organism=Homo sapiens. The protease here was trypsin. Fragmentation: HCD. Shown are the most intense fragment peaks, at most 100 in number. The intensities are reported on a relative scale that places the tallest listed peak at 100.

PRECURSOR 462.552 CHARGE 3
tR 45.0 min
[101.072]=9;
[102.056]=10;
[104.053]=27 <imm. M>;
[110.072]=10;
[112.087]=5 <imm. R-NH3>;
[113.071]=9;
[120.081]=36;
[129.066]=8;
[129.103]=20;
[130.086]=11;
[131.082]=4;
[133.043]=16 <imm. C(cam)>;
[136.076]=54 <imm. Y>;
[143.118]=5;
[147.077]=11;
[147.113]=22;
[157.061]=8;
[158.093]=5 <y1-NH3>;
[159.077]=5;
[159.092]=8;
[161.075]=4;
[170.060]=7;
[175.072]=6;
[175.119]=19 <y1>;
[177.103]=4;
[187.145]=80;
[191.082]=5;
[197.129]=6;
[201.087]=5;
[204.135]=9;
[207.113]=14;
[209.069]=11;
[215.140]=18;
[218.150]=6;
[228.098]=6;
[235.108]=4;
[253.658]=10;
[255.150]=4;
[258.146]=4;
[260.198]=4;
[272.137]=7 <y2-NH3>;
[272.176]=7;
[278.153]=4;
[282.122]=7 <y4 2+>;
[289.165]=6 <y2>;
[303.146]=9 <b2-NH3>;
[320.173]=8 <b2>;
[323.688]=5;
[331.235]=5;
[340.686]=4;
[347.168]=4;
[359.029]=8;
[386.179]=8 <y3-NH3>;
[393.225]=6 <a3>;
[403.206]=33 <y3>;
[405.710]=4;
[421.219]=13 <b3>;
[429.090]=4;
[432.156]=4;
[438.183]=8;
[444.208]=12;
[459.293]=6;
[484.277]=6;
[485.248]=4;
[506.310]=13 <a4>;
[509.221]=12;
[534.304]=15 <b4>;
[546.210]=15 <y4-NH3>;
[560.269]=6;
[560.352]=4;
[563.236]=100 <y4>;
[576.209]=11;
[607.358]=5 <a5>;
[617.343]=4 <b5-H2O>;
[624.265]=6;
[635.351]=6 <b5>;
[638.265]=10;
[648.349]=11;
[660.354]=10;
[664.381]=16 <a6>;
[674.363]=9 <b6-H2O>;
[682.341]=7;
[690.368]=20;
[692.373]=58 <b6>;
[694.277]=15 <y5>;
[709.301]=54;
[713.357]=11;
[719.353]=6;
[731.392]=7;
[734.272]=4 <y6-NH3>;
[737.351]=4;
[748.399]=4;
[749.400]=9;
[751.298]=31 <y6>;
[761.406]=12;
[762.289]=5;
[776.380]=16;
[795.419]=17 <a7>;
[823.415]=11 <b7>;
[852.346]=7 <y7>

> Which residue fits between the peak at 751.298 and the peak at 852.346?
The gap is 101.048, which matches threonine (T), residue mass 101.048.

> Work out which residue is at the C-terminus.
The residue is arginine (R).

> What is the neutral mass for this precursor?
That works out to 1384.634 Da: (m/z − 1.00728) × 3.

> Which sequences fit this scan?
YRTITGMC(cam)NNR, probability 0.99

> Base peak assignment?
The ion y4 accounts for m/z 563.236: the last 4 residues (CNNR), charge 1+.

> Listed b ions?
b2, b3, b4, b5, b6 and b7.